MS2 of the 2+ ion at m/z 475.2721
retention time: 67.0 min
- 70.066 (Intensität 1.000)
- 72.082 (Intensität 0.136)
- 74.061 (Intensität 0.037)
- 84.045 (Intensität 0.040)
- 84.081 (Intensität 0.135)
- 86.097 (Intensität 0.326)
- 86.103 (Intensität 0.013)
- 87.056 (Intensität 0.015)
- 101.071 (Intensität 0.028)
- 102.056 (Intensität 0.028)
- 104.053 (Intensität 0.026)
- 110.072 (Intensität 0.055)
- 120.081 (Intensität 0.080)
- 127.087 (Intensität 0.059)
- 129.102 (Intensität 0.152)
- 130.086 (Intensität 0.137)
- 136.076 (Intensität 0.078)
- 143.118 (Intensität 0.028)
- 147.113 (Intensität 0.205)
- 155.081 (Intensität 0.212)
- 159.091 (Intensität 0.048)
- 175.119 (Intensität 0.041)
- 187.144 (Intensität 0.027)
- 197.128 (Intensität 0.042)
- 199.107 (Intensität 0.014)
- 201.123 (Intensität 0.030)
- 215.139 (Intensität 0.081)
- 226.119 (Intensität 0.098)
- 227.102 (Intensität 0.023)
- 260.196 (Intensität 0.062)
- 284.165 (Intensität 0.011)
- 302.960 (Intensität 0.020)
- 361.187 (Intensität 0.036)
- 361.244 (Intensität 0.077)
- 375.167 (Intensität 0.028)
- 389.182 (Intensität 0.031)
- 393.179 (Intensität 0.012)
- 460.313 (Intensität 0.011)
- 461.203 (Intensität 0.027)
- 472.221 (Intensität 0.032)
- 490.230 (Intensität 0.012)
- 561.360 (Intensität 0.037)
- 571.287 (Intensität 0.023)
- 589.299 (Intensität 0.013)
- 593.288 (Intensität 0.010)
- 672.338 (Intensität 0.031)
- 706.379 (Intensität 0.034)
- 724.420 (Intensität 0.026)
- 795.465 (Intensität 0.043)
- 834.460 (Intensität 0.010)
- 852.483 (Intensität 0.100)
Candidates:
1. PGAYTVTIK (99%)
Chemical formula: C44H72N10O13; Precursor mass error: +1.7 ppm; Intensity explained: 85%; Protein match: Filamin-A (FLNA, P21333); Residues: 1226-1234; Organism: Homo sapiens; Observed mass: 948.530 Da; Order not fixed by the main ion series: none
Interpreted peaks:
147.11 y1
260.20 y2
361.24 y3
460.31 y4
561.36 y5
724.42 y6
795.47 y7
852.48 y8
155.08 b2
226.12 b3
389.18 b4
490.23 b5
589.30 b6
129.10 y1-H2O
130.09 y1-NH3
472.22 b5-H2O
571.29 b6-H2O
672.34 b7-H2O
127.09 a2
361.19 a4
187.14 TI-CO internal
197.13 TI-H2O internal
201.12 TV internal
215.14 TI internal
393.18 GAYT internal
70.07 P immonium
72.08 V immonium
74.06 T immonium
84.08 K-NH3 immonium
86.10 L/I immonium
136.08 Y immonium

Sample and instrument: Sample origin: Homo sapiens. Sample details: material: cell line; strain: COV318. The technique used to fragment the peptides was HCD.